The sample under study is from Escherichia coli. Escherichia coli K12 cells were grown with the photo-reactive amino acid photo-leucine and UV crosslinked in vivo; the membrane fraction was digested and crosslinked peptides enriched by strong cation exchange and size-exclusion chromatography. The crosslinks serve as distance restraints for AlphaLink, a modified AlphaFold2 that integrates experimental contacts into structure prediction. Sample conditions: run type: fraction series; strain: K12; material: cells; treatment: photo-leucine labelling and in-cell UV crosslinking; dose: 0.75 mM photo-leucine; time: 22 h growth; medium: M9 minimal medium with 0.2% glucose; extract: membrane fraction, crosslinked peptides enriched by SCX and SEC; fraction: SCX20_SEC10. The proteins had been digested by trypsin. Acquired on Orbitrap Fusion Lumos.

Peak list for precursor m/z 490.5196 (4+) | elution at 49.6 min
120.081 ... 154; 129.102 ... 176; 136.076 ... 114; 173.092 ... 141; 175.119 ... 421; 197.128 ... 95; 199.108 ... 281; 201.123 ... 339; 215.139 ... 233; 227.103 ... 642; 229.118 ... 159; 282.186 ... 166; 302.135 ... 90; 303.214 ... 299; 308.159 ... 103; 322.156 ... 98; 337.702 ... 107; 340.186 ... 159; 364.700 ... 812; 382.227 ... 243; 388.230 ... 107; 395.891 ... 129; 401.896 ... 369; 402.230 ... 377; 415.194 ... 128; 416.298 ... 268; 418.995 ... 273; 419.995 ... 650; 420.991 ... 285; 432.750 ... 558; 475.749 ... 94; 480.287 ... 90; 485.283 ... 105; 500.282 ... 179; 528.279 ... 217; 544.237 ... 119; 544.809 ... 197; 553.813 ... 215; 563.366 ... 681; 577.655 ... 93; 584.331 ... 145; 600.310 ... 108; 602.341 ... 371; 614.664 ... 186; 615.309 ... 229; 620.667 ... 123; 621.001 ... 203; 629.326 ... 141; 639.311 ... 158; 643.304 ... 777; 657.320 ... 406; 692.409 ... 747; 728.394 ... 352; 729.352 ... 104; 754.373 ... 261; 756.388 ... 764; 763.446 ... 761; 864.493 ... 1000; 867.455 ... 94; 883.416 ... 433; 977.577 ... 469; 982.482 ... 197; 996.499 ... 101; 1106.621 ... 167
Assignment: VEERELPELTAEFIKR, confident, 99%
Elemental formula: C87H143N23O28; Error: +1.0 ppm; Backbone bonds with an ion: 13 of 15; From protein: Trigger factor (tig, P0A851); Location: 240-255; Species: Escherichia coli; Order not fixed by the main ion series: E3-E5
What each peak is: immonium F 120.081 | internal-TA 173.092 | y1 175.119 | internal-LT-H2O 197.128 | internal-PE-CO 199.108 | a2 201.123 | internal-LT 215.139 | internal-PE 227.103 | b2 229.118 | y4 2+ 282.186 | internal-TAE 302.135 | y2 303.214 | b5 2+ 322.156 | y5-H2O 2+ 337.702 | internal-ELP 340.186 | y6 2+ 382.227 | y10 3+ 401.896 | y10 3+ isotope 402.230 | internal-EER 415.194 | y3 416.298 | y7 2+ 432.750 | y8-H2O 2+ 480.287 | internal-EREL 528.279 | internal-EERE 544.237 | y9-H2O 2+ 544.809 | y9 2+ 553.813 | y4 563.366 | y14 3+ 577.655 | y10 2+ 602.341 | a5 615.309 | y15 3+ 620.667 | y15 3+ isotope 621.001 | b5 643.304 | y5 692.409 | a6 728.394 | b6 756.388 | y6 763.446 | y7 864.493 | y8 977.577 | b8 982.482 | y9 1106.621